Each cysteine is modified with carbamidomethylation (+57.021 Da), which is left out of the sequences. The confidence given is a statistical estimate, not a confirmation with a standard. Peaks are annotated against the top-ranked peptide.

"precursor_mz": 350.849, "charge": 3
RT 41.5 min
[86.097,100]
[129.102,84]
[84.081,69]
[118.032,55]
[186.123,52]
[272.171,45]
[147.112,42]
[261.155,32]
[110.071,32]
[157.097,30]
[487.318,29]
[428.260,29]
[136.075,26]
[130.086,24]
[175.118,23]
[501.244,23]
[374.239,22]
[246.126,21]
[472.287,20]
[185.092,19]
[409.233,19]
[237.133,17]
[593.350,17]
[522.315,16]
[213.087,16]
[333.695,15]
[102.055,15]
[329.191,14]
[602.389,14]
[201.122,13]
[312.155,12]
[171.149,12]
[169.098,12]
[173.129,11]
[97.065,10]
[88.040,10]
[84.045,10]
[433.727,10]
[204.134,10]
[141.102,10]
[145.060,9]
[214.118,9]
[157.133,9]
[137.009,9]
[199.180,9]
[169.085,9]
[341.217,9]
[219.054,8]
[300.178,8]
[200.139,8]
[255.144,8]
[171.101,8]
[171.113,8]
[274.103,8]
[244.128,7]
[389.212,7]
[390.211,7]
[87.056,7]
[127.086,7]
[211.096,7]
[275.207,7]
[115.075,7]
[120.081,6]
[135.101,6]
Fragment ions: 84.045 [E-H2O immonium], 86.097 [L/I immonium], 102.055 [E immonium], 110.071 [H immonium], 157.097 [a2], 175.118 [y1], 185.092 [b2], 244.128 [a3], 255.144 [y2-NH3], 272.171 [y2], 274.103 [internal SGE], 390.211 [y7++], 409.233 [y3], 433.727 [y8++], 522.315 [y4], 593.350 [y5]
ID: SPSGEALHPR (0.99)
PTMs: none
Elemental formula: C44H71N15O15
Monoisotopic mass: 1049.5254 Da
Share of listed intensity explained: 30%
Observed mass: 1049.525 Da
Stretches of unproven order: S1-P2, G4-E5

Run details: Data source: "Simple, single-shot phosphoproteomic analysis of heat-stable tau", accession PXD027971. Species listed for the study: Macaca mulatta and Rattus norvegicus. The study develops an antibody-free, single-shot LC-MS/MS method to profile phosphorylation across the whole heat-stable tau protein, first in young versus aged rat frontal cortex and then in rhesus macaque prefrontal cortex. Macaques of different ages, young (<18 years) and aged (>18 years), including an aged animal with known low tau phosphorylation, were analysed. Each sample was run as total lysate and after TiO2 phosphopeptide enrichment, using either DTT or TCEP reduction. Conditions of this sample: material: dorsolateral prefrontal cortex; time: 19.5 years of age; age group: aged, low tau phosphorylation; extract: heat-stable fraction, total lysate (unenriched). Digestion enzyme: trypsin. Mass spectrometer: Q Exactive.